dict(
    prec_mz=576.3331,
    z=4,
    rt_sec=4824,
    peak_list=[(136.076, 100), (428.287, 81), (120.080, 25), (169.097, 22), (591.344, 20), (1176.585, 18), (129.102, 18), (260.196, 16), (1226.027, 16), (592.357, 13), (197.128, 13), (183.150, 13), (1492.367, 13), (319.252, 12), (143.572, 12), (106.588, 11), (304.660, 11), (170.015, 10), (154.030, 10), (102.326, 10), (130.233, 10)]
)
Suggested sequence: VPISLSIDRLEFDLLYPAIK (0.60)
Neutral mass: 2301.303 Da
Ions assigned: immonium F (120.080); y1-H2O (129.102); immonium Y (136.076); PA internal (169.097); b2 (197.128); y2 (260.196); y4 (428.287); y5 (591.344)

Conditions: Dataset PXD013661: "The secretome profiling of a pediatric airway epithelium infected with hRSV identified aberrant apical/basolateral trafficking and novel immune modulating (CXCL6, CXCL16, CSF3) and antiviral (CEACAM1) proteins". Sampled organism(s): Homo sapiens. Recorded for this sample: material: well-differentiated pediatric bronchial epithelial cell culture secretome; time: 96 hours post-infection. The proteins underwent trypsin digestion. Instrument: Q Exactive, HCD.